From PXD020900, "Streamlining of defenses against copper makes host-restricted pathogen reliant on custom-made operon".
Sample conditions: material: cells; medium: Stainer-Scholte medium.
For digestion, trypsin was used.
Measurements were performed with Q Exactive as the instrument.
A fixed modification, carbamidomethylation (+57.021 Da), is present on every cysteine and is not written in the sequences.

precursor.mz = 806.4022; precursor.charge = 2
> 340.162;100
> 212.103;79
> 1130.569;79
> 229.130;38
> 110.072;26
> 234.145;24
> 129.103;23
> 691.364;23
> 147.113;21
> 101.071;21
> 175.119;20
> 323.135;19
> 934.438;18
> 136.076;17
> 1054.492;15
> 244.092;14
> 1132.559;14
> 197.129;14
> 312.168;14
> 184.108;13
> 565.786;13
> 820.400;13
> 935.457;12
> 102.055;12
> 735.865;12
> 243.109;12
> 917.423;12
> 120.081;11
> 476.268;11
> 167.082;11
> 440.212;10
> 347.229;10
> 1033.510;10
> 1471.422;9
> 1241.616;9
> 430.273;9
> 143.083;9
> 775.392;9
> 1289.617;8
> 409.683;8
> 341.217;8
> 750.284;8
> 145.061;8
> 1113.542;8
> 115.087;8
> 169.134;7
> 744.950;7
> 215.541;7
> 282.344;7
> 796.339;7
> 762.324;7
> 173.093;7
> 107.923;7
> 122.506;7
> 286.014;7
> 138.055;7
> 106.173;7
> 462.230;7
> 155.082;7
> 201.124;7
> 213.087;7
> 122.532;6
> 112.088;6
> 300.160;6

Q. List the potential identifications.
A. AAPNQPVNESQELSK [99%]

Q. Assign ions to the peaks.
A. 101.071 (imm(Q)), 102.055 (imm(E)), 115.087 (a2), 129.103 (y1-18), 143.083 (b2), 147.113 (y1), 234.145 (y2), 340.162 (PNQ internal), 347.229 (y3), 440.212 (PVNE internal), 476.268 (y4), 565.786 (y10^2), 691.364 (y6), 820.400 (y7), 917.423 (y8-17), 934.438 (y8), 1033.510 (y9), 1113.542 (y10-17), 1130.569 (y10), 1241.616 (y11-17)